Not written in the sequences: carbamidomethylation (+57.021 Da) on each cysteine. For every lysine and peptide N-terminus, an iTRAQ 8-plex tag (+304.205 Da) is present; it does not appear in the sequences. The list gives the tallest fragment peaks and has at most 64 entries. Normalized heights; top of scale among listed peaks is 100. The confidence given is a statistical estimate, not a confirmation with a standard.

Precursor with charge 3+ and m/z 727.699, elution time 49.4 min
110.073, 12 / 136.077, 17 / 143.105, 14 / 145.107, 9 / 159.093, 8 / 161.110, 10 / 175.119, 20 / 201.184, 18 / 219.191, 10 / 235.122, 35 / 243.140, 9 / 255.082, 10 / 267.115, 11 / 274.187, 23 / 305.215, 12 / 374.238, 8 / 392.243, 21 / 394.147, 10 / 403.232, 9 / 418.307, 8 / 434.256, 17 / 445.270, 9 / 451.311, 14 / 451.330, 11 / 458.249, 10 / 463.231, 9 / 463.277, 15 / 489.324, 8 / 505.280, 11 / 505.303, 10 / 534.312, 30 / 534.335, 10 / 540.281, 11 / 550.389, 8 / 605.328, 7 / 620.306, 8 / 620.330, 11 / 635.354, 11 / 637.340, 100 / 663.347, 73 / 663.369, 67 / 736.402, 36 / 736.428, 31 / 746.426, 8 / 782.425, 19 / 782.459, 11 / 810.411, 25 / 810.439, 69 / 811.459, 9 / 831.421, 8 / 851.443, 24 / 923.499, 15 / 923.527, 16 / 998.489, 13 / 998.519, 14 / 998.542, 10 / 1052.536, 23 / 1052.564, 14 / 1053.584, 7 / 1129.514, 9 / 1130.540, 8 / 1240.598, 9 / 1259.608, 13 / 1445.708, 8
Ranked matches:
1) SAAEFLEMFDVPHEVR: near certain, 99%
Calculated mass: 2180.0879 Da
Matched intensity: 52%
Backbone bonds with an ion: 15 of 15
Neutral mass: 2180.075 Da
Order not shown by the fragments: none
Assigned peaks:
110.073,immonium H
175.119,y1
235.122,internal PH
274.187,y2
305.215,tag ion
392.243,b1
394.147,internal MFD
403.232,y3
445.270,b2-18
463.231,internal VPHE
463.277,b2
534.312,b3
540.281,y4
620.306,y5-17
637.340,y5
663.369,b4
736.402,y6
810.439,b5
851.443,y7
923.527,b6
998.519,y8
1052.564,b7
1240.598,y10-18
1445.708,b10

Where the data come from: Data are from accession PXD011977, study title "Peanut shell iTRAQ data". The sample comes from Arachis hypogaea. Sample details: run type: fraction series; material: shell; extract: high-pH reversed-phase peptide fraction; itraq channels: mixed treatment conditions. Cleaved with trypsin. MS instrument: TripleTOF 5600.